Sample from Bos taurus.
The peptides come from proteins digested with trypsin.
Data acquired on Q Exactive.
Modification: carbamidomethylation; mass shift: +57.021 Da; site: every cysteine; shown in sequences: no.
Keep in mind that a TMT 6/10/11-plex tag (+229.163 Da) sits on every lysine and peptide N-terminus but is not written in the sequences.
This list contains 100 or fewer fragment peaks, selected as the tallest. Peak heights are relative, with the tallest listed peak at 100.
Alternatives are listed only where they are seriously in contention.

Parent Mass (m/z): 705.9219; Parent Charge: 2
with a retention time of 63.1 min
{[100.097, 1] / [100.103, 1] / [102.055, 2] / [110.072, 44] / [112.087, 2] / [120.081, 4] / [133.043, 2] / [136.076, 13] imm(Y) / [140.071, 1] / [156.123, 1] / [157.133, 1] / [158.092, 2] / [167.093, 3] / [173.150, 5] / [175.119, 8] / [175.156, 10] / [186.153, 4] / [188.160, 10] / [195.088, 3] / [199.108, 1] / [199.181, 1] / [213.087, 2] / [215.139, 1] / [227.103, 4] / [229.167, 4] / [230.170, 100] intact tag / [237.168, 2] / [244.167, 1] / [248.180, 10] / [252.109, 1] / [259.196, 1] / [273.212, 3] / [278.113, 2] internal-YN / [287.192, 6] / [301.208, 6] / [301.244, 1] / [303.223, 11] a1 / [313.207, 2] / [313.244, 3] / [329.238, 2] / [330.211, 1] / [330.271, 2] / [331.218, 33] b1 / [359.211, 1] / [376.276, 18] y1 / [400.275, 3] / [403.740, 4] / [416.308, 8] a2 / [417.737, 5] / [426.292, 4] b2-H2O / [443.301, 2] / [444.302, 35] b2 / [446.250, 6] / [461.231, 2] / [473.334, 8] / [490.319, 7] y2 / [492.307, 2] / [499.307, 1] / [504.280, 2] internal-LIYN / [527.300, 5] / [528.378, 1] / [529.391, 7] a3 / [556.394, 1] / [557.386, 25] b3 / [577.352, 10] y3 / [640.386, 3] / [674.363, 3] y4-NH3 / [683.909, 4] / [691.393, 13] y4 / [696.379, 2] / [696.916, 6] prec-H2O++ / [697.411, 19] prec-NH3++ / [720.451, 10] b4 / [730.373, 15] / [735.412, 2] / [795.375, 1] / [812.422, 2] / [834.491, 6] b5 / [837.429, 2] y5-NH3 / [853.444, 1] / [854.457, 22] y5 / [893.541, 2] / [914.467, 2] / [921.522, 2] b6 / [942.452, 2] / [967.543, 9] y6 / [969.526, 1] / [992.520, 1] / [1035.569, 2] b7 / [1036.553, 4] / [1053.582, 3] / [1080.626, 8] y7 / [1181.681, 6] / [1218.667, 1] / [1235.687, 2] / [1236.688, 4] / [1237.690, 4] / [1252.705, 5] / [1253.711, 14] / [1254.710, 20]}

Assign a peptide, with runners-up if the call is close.
TLIYNSNK (highly likely) or TIIYNNSK (less likely)

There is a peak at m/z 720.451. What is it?
For m/z 720.451, the assignment is b4: the first 4 residues (TLIY), charge 1+.

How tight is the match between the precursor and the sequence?
The calculated m/z equals 705.9215; accordingly, the error equals +0.6 ppm.

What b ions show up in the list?
b1, b2, b3, b4, b5, b6 and b7.